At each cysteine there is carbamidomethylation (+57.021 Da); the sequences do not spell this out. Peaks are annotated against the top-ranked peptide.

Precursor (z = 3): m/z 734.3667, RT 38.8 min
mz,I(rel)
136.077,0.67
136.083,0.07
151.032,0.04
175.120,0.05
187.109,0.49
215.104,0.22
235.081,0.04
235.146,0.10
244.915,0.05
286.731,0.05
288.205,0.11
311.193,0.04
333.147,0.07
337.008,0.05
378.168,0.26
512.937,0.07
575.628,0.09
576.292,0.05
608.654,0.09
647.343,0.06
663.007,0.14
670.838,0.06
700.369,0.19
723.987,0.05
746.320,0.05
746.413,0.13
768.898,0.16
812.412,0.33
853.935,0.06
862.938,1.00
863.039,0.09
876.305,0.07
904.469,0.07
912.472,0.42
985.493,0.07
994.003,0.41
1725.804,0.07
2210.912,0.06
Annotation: {"175.120": "y1 +R", "288.205": "y2 +L", "647.343": "y5 +TEE", "746.413": "y6 +V", "700.369": "y12^2+", "768.898": "y13^2+ +H", "812.412": "y14^2+ +S", "862.938": "y15^2+ +T", "912.472": "y16^2+ +V", "608.654": "y16^3+", "994.003": "y17^2+ +Y", "663.007": "y17^3+", "215.104": "b2 +DV", "378.168": "b3 +Y", "670.838": "b12^2+", "853.935": "y15-H2O^2+", "985.493": "y17-NH3^2+", "187.109": "a2", "136.077": "Imm-Y"}
Candidate: DVYVTSHGRPEVDVTEELR
Match confidence: very high, 99%
Modified residues: none
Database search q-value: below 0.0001
Measured neutral mass: 2200.078 Da
Stretches of unproven order: D1-V2, G8-V12, T15-E17

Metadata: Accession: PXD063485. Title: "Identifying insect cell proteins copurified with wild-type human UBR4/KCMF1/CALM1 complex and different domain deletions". The sample originates from Trichoplusia ni. Conditions of this sample: strain: High Five cells; material: purified recombinant human UBR4/KCMF1/CALM1 complex with copurified insect proteins; extract: HisTrap affinity and size-exclusion purification. Proteins were proteolysed with trypsin. Acquisition details: instrument Orbitrap Exploris 480, fragmentation HCD.